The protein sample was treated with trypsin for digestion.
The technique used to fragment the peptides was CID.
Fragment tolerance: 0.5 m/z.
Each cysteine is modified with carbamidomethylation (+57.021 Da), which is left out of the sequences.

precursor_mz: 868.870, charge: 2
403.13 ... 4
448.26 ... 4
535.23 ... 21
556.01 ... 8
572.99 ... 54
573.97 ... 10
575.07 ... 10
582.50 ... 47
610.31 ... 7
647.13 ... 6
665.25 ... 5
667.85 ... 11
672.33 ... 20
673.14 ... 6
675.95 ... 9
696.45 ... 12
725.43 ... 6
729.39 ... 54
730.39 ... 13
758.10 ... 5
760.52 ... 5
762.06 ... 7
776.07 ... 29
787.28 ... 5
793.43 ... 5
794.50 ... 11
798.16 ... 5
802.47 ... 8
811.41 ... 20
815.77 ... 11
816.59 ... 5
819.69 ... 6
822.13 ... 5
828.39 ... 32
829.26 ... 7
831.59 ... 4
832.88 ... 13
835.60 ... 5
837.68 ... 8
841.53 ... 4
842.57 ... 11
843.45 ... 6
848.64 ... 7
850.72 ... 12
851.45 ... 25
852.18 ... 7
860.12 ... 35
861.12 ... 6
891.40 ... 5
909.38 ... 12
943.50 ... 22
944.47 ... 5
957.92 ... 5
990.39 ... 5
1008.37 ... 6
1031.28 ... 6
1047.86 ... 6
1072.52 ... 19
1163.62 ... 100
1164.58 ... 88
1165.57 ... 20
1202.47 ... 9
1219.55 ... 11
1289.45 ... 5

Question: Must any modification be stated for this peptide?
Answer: Modifications to report: none.

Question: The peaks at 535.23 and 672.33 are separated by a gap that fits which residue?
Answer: The residue matching the gap of 137.10 is histidine (H), residue mass 137.06.

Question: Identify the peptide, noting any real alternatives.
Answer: DATDDFEDVGHSTTAR 99%

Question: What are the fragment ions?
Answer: b4+ = 403.13 | y4+ = 448.26 | y5+ = 535.23 | y11++ = 610.31 | b6+ = 665.25 | y12++ = 667.85 | y6+ = 672.33 | y6+ isotope = 673.14 | y13++ = 725.43 | y7+ = 729.39 | y7+ isotope = 730.39 | y14++ = 776.07 | y15-H2O++ = 802.47 | y8-NH3+ or y15++ = 811.41 | y8+ = 828.39 | y8+ isotope = 829.26 | parent-H2O++ = 860.12 | b8-H2O+ = 891.40 | b8+ = 909.38 | y9+ = 943.50 | y9+ isotope = 944.47 | b9-H2O+ = 990.39 | b9+ = 1008.37 | y10+ = 1072.52 | b11+ = 1202.47 | y11+ = 1219.55 | b12+ = 1289.45

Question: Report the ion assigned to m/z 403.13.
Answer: m/z 403.13 is due to b4+, that is, the first 4 residues (DATD), charge 1+.

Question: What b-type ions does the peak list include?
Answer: b4, b6, b8, b9, b11 and b12.